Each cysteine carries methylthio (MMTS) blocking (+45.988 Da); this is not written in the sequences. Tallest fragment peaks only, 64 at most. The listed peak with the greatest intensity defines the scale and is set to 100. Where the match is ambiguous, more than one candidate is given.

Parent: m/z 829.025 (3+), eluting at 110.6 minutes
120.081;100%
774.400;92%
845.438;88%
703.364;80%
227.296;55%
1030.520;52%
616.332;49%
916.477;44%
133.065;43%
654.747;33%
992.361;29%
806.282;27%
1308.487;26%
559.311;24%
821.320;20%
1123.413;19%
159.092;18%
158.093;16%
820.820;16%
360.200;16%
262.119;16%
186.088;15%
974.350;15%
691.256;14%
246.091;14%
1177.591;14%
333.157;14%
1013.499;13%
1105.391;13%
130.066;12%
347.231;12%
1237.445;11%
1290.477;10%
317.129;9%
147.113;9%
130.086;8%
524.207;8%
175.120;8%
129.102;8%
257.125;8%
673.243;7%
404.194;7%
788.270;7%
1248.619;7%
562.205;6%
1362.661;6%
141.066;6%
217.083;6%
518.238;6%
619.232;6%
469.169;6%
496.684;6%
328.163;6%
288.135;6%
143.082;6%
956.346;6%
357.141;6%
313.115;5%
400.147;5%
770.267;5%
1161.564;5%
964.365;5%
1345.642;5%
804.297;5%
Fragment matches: 147.113: y1 +K, 347.231: y3 +SL, 559.311: y5 +PD, 616.332: y6 +G, 703.364: y7 +S, 774.400: y8 +A, 845.438: y9 +A, 916.477: y10 +A, 1030.520: y11 +N, 1177.591: y12 +F, 1248.619: y13 +A, 1362.661: y14 +N, 217.083: b2 +TN[Deamidated], 691.256: b8, 806.282: b9 +D, 992.361: b10 +W, 1123.413: b11 +M, 1237.445: b12 +N, 1308.487: b13 +A, 129.102: y1-H2O, 130.086: y1-NH3, 1013.499: y11-NH3, 1345.642: y14-NH3, 313.115: b4-H2O, 400.147: b5-H2O, 673.243: b8-H2O, 788.270: b9-H2O, 974.350: b10-H2O, 1105.391: b11-H2O, 1290.477: b13-H2O, 964.365: a10, 143.082: internal-AA, 158.093: internal-NA-CO, 186.088: internal-NA, 246.091: internal-MN, 257.125: internal-NAA, 262.119: internal-FN, 317.129: internal-MNA, 328.163: internal-NAAA, 333.157: internal-NAF, 357.141: internal-SGPD, 404.194: internal-AFNA, 120.081: Imm-F, 159.092: Imm-W
Candidate: TN[Deamidated]GGSSGEDWMNAFNAAASGPDSLK (confident, 98%)
Mods: deamidation on N2
Elemental formula: C103H153N29O41S
Theoretical neutral mass: 2484.0499 Da
Order taken from the database: T1-N2, G3-E8, P21-D22, S23-L24

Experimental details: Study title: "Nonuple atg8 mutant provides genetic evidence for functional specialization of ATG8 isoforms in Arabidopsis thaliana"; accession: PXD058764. Sample source (organism): Arabidopsis thaliana. The sample: strain: Col-0; material: seedlings, 7-day-old; extract: streptavidin pull-down of biotinylated proteins, on-bead trypsin digest. Enzymatic digestion was performed using trypsin. Recorded with HCD fragmentation (instrument: Orbitrap Exploris 480).